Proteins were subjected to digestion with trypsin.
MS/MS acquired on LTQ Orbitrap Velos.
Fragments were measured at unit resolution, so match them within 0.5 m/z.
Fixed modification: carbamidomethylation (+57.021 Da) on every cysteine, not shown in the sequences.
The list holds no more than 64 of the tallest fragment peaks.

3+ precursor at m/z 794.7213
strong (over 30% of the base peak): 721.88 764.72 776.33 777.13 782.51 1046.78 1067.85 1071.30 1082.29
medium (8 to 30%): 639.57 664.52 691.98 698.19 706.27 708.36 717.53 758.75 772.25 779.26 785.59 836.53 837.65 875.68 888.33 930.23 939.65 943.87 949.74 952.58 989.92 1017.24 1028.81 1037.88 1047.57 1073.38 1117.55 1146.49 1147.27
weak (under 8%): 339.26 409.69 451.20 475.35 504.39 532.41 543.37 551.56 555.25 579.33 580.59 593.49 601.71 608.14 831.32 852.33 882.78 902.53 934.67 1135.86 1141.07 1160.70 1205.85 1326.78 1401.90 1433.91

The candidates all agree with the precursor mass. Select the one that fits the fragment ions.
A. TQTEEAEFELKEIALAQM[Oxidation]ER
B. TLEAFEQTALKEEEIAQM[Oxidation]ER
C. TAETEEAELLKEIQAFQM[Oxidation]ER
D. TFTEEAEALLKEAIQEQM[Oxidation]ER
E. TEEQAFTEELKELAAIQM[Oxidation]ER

Choose D, TFTEEAEALLKEAIQEQM[Oxidation]ER.

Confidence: 99%
Fragment assignments: 451.20 = y3, 475.35 = y7^2, 579.33 = y4, 608.14 = b5, 639.57 = y10^2, 708.36 = y5, 717.53 = b13^2, 836.53 = y6, 852.33 = y14^2, 888.33 = y15^2, 902.53 = b16^2, 952.58 = y16^2, 1017.24 = y17^2, 1067.85 = y18^2, 1141.07 = y19^2, 1433.91 = b13